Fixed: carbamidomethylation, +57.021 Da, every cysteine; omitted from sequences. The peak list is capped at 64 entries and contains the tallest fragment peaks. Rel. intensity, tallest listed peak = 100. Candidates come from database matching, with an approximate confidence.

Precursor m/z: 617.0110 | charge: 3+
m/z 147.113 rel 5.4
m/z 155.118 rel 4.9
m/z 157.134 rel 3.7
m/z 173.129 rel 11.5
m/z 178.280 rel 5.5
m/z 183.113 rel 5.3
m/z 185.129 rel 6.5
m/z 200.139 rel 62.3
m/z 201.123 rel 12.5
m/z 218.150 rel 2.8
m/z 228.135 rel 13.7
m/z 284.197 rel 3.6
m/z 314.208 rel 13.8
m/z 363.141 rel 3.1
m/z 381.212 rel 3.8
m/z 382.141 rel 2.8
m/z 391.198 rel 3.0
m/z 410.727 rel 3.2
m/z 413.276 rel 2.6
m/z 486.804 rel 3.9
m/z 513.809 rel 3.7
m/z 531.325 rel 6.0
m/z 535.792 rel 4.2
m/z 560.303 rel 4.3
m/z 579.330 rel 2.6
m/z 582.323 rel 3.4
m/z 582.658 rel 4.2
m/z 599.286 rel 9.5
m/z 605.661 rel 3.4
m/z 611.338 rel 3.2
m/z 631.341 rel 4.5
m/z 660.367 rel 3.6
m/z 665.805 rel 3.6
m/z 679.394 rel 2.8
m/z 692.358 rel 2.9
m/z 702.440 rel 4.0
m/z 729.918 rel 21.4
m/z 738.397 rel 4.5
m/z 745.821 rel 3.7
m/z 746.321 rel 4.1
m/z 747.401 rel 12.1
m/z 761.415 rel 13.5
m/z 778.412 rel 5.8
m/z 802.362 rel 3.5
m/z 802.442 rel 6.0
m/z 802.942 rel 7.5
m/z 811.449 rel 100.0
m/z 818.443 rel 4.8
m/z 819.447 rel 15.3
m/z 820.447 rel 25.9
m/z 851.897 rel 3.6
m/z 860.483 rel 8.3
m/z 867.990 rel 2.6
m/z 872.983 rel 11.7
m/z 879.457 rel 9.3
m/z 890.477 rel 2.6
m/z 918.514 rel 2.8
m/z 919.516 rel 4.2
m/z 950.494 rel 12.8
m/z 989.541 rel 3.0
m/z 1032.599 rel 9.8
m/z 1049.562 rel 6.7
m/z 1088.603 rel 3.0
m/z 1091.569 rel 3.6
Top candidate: NIYTIREVVTEIRDK
ID confidence: high, 99%
Mods: none; Chemical formula: C81H137N23O26; Calculated monoisotopic mass: 1848.0105 Da; Precursor error: +0.4 ppm; Explained intensity: 55%; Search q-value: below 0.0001; From protein: RNA-binding protein NOB1 (NOB1, Q9ULX3); Location: 26-40; Protein's organism: Homo sapiens
Marked peaks: 811.449 -> y13++, 200.139 -> a2, 729.918 -> y12++, 228.135 -> b2, 761.415 -> y6, 201.123 -> VT internal, 173.129 -> VT-CO internal, 860.483 -> y7, 802.942 -> y13-NH3++, 802.442 -> y13-H2O++, 531.325 -> y4, 147.113 -> y1, 183.113 -> VT-H2O internal, 535.792 -> y9-H2O++, 660.367 -> y5, 611.338 -> precursor-NH3+++, 391.198 -> b3, 1088.603 -> b9, 989.541 -> b8, 679.394 -> y11++, 890.477 -> b7, 867.990 -> y14++

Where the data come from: Species in the dataset: Homo sapiens and Mus musculus. Sample conditions: genotype: JMJD5 wild type. Enzyme: trypsin. How were the spectra acquired? On Orbitrap Fusion Lumos, using HCD.